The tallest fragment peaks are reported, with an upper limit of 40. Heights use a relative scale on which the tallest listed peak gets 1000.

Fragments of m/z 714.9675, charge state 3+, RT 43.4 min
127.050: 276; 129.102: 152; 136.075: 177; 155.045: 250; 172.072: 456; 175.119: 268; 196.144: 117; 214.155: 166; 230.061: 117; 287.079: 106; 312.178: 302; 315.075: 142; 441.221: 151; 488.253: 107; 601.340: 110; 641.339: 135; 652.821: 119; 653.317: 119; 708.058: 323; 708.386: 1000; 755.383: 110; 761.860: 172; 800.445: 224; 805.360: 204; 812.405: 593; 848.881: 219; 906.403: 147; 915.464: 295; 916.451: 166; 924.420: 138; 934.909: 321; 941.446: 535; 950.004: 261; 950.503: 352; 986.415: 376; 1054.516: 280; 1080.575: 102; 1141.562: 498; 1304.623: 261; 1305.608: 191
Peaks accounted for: Imm-Y (136.075), b2-NH3 (155.045), b2 (172.072), y1 (175.119), y2 (312.178), b4-NH3 (315.075), y3 (441.221), y5 (641.339), y11^2 (652.821), y6 (755.383), y13^2 (761.860), y14^2 (805.360), y7 (812.405), y15^2 (848.881), y16^2 (906.403), y8-NH3 (924.420), y17^2 (934.909), y8 (941.446), y18^2 (986.415), y9 (1054.516), y10 (1141.562), y11 (1304.623)
Peptide call: GNCGDSSSMYSLEGNTVEHR (0.99)
Molecular formula: C84H131N27O35S2; Mass error: +3.0 ppm; Cleavages seen: 16 of 19; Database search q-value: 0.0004; Source protein: Mucin-5AC (MUC5AC, P98088); Protein positions: 5559-5578; Species: Homo sapiens; Observed mass: 2141.881 Da; Order not fixed by the main ion series: G1-N2, S8-M9, T16-V17

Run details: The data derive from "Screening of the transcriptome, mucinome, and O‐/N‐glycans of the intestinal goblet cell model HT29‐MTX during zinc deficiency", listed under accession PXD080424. This one is from Homo sapiens. Protein digestion was performed with trypsin. Fragmentation: HCD; instrument: Orbitrap Eclipse.